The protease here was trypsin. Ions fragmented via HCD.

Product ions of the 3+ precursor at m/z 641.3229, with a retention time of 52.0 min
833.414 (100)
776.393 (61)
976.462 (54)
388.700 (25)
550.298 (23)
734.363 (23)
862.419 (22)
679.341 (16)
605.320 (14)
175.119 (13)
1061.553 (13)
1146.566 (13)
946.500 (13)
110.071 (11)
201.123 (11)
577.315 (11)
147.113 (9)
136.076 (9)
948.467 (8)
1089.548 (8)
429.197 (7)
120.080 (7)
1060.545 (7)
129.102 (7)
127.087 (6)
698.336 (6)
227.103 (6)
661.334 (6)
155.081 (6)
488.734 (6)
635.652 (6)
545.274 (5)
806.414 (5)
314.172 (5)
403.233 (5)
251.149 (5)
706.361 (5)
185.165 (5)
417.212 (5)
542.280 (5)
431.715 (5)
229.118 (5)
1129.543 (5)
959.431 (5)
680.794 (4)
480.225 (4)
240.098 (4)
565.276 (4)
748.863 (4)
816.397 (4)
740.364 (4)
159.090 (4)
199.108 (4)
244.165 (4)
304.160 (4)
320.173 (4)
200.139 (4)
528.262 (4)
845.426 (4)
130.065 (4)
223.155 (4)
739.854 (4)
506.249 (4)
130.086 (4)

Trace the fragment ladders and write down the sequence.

The precursor, m/z 641.3229 with charge state 3+, has neutral mass 1920.947 Da.

The y ions, taken from the C-terminus, build up from water plus a proton (19.018):
y1 175.119: +156.101 = R
y2 304.160: +129.041 = E
y3 403.233: +99.073 = V
y4 550.298: +147.065 = F
y5 679.341: +129.043 = E
y6 776.393: +97.052 = P
y7 833.414: +57.021 = G
y8 946.500: +113.086 = L/I
y9 1060.545: +114.045 = N
Gap between the last y ion and the whole peptide (MH+): 861.41 = an unresolved gap

Reading the b ions from the N-terminus, with a proton (1.007) as the start:
b2 320.173: +319.166 = maybe R + Y; order not shown
b3 506.249: +186.076 = W
b4 605.320: +99.071 = V
b5 734.363: +129.043 = E
b6 862.419: +128.056 = Q
b7 976.462: +114.043 = N
b8 1089.548: +113.086 = L/I
b9 1146.566: +57.018 = G

Partial sequence: [319.166 Da]WVEQNLGPEFVER. L stands for leucine or isoleucine, which have the same mass.

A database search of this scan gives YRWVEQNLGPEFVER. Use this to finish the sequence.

319.166 Da is YR, whose residues add up to 319.164.
Calculated mass 1920.948 Da; observed 1920.947 Da.

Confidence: 99%
Ion assignments: y1 = 175.119, y2 = 304.160, y3 = 403.233, y4 = 550.298, y5 = 679.341, y6 = 776.393, y6++ = 388.700, y7 = 833.414, y7++ = 417.212, y8 = 946.500, y9 = 1060.545, b2 = 320.173, b3 = 506.249, b4 = 605.320, b5 = 734.363, b6 = 862.419, b6++ = 431.715, b7 = 976.462, b7++ = 488.734, b8 = 1089.548, b8++ = 545.274, b9 = 1146.566, y5-H2O = 661.334, b7-NH3 = 959.431, b7-NH3++ = 480.225, b9-NH3 = 1129.543, b9-NH3++ = 565.276, a7 = 948.467, a8 = 1061.553, prec-NH3+++ = 635.652, internal GP-CO = 127.087, internal GP = 155.081, internal PE-CO = 199.108, internal VE-CO = 201.123, internal PE = 227.103, internal VE = 229.118, imm(F) = 120.080, imm(Y) = 136.076, imm(W) = 159.090